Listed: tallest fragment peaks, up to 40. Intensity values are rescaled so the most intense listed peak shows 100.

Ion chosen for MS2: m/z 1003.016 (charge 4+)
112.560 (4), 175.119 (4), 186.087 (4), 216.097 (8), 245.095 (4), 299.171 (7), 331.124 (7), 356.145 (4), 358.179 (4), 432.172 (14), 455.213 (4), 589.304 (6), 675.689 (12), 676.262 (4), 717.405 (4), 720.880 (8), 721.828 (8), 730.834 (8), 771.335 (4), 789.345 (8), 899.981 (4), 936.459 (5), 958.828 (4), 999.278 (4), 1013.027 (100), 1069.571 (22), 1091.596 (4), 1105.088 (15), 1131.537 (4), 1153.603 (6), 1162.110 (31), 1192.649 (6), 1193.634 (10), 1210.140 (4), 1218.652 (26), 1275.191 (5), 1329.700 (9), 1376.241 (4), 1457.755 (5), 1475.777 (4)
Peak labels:
- y1+, 175.119
- y5+, 589.304
- y6+, 717.405
- y9+, 1091.596
- y10+, 1192.649
- y11+, 1329.700
- y12+, 1457.755
- y15++, 899.981
- y17++, 1013.027
- y17+++, 675.689
- y18++, 1069.571
- y19++, 1105.088
- y20++, 1162.110
- y21++, 1218.652
- y22++, 1275.191
- b2+, 216.097
- b3+, 331.124
- b4+, 432.172
- b6+, 676.262
- b7+, 789.345
- b11+, 1131.537
- y20-NH3++, 1153.603
- y21-NH3++, 1210.140
- b7-H2O+, 771.335
- AN internal, 186.087
- PM(+15.99) internal, 245.095
- LNA internal, 299.171
- PEE internal, 356.145
- PM(+15.99)I internal, 358.179
- PEEV internal, 455.213
First choice: TNDTPM(+15.99)IGTLAGANSLLNALPEEVIQHTFNLKSQQAR, probability 99%
Elemental formula: C172H282N50O58S
Theoretical neutral mass: 4008.0375 Da
Bond coverage: 20 of 36
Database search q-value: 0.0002
Protein: Glycinin G1 (GY1, P04776)
Location: 436-472
Protein's organism: Glycine max

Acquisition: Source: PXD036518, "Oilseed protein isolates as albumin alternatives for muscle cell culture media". Conditions of this sample: organism: Glycine max; material: soybean protein isolate; extract: alkaline extraction, acid precipitation, soluble at pH 7.2, ultrafiltration 3 kDa. Digestion: trypsin. Peptides were fragmented with HCD and the spectra were recorded on Orbitrap Exploris 480.